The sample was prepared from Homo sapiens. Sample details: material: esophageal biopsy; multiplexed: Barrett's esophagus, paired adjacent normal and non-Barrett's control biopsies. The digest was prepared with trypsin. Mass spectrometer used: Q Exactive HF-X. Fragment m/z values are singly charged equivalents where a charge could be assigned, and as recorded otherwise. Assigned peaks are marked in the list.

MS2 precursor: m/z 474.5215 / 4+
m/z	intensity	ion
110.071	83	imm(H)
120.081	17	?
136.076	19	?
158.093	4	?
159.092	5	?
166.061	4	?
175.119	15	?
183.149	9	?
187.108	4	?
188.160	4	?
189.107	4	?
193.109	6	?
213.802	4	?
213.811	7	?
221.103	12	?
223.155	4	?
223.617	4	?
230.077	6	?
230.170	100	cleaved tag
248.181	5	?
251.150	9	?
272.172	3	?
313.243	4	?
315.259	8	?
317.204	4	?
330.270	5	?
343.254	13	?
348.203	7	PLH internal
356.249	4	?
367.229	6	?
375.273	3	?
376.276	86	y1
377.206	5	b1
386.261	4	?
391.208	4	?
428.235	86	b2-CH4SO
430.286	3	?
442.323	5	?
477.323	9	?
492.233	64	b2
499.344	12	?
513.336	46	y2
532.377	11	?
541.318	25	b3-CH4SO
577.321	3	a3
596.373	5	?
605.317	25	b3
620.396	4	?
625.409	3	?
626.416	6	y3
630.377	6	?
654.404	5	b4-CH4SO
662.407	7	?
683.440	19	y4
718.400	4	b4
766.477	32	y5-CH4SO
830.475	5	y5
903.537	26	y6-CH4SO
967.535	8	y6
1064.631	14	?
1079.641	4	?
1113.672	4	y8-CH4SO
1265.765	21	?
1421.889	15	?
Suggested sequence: (+229.16)-M(+15.99)DLLPLHM(+15.99)GLHK(+229.16)
Conf.: 0.99
PTMs: a TMT 6/10/11-plex tag on the N-terminus, oxidation on M1, oxidation on M8 and a TMT 6/10/11-plex tag on K12 | Elemental formula: C79[13C]8H145N19[15N]2O21S2 | Mass error: -0.3 ppm | Intensity explained: 67% | Bonds covered: 10 of 11 | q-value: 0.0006 | Protein match: Protein-glutamine gamma-glutamyltransferase 2 (TGM2, P21980) | Position in protein: 652-663 | Species: Homo sapiens